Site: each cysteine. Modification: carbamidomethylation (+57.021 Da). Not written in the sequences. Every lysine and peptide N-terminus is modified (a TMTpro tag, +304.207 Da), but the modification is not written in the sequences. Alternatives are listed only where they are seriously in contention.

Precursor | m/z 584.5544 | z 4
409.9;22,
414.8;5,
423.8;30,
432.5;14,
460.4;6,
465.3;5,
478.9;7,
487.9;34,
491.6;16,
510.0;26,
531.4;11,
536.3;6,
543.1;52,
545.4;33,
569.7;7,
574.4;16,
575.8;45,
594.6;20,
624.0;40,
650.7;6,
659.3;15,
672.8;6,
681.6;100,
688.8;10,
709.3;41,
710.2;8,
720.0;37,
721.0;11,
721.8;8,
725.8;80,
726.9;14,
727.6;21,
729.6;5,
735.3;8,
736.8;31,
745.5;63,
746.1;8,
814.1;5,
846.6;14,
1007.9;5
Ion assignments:
ion	m/z
b4(2+)	423.8
y5(2+)	460.4
b1	465.3
b5(2+)	487.9
y6(2+)	510.0
y11(3+)	543.1
b6(2+)	545.4
y7(2+)	574.4
b2	594.6
y8(2+)	624.0
b8(2+)	659.3
y9(2+) or a3	681.6
b9(2+) or b3	709.3
y10(2+)	745.5
y11(2+)	814.1
b4	846.6
Likeliest peptide: CEDHQDVEVSQKPR
Confidence in the match: 99%
Chemical formula: C85[13C]14H161N25[15N]4O33S
Precursor mass error: +0.1 ppm
Explained intensity: 56%
Bond coverage: 9 of 13
Source protein: LBH domain containing 1 (Lbhd1, A0A087WPA0)
Position in protein: 43-56
Organism: Mus musculus
Residues whose order the peaks leave open: S10-R14

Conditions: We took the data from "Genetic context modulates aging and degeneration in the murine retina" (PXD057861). Organism(s): Mus musculus. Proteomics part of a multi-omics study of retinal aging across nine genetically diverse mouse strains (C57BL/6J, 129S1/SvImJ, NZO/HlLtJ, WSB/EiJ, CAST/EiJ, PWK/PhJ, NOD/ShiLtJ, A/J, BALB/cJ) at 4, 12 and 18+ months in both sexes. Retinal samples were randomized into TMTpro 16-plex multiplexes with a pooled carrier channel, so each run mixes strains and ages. Protein cleavage by trypsin. Mass spectrometer Orbitrap Eclipse, fragmentation CID. Fragments were measured at unit resolution, so match them within 0.5 m/z.